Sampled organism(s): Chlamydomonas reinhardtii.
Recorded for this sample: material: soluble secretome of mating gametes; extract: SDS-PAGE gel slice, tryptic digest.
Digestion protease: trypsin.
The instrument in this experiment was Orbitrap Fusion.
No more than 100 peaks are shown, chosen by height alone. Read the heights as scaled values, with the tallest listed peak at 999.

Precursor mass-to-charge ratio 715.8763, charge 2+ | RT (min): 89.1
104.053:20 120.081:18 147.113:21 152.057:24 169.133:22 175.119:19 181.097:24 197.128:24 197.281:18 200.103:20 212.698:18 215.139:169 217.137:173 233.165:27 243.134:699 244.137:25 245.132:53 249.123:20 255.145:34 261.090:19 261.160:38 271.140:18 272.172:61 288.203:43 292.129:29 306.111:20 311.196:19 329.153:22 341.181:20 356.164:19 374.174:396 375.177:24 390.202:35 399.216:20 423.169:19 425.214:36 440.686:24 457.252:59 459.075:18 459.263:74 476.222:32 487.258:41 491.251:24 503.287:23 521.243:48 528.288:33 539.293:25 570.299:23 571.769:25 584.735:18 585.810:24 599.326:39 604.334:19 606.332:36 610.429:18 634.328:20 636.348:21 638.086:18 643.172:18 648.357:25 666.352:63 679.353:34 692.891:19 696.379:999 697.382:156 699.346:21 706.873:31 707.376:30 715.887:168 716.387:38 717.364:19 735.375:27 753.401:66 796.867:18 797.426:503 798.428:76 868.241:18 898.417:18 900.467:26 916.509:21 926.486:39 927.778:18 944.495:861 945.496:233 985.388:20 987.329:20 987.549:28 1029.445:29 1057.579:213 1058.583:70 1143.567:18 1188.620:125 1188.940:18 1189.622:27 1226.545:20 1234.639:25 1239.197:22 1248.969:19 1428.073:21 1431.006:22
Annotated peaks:
y_1 +R	175.119
y_2 +P	272.172
y_5 +GGA	457.252
y_6 +A	528.288
y_7 +A	599.326
y_8 +P	696.379
y_9 +T	797.426
y_9^2	399.216
y_10 +F	944.495
y_11 +I	1057.579
y_12 +M	1188.620
b_2 +LE	243.134
b_3 +M	374.174
b_4 +I	487.258
b_5 +F	634.328
b_6 +T	735.375
y_2-NH3	255.145
y_8-NH3	679.353
y_10-H2O	926.486
y_12-H2O^2	585.810
b_3-H2O	356.164
a_2	215.139
a_4	459.263
a_5	606.332
a_6	707.376
prec-H2O^2	706.873
internal AAG	200.103
internal MI-CO	217.137
internal IF-CO	233.165
internal MI	245.132
internal FT	249.123
internal EM	261.090
internal IF	261.160
internal TPAA	341.181
internal PAAGGA	425.214
internal EMIF	521.243
immonium M	104.053
immonium F	120.081
b_2 13C	244.137
b_3 13C	375.177
y_8 13C	697.382
y_9 13C	798.428
y_10 13C	945.496
y_11 13C	1058.583
y_12 13C	1189.622
Peptide call: LEMIFTPAAGGAPR (99%)
Chemical formula: C64H103N17O18S
Theoretical neutral mass: 1429.7388 Da
Precursor neutral mass: 1429.738 Da